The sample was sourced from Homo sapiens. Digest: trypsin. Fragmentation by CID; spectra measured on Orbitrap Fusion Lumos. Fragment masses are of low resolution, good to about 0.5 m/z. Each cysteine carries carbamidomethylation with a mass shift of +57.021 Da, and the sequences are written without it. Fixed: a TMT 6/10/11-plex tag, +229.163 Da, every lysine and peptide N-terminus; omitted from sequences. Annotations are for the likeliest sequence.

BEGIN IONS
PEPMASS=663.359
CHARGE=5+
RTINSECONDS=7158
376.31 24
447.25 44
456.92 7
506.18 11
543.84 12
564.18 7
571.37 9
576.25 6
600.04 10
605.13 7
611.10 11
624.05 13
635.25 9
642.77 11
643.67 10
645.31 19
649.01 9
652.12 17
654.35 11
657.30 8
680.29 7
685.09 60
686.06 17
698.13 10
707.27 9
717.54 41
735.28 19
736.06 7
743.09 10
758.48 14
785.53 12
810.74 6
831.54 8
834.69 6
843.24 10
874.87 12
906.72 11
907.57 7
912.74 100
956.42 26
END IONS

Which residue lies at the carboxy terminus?
Lysine, symbol K.

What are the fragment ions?
y1 +K (376.31) | y2 +A (447.25) | y7^2 (543.84) | y12^2 (785.53) | y13^2 +D (843.24) | b7^2 (685.09) | b8^2 +F (758.48) | b19^3 (912.74) | b20^3 +M (956.42)

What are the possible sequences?
FYQNNKDFIDSLGLLHEQNMAK, probability 99%

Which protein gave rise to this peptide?
Eukaryotic translation initiation factor 3 subunit M (EIF3M, Q7L2H7), residues 255 to 276.

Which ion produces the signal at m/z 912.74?
m/z 912.74 is identified as b19^3, representing the first 19 residues (FYQNNKDFIDSLGLLHEQN), charge 3+.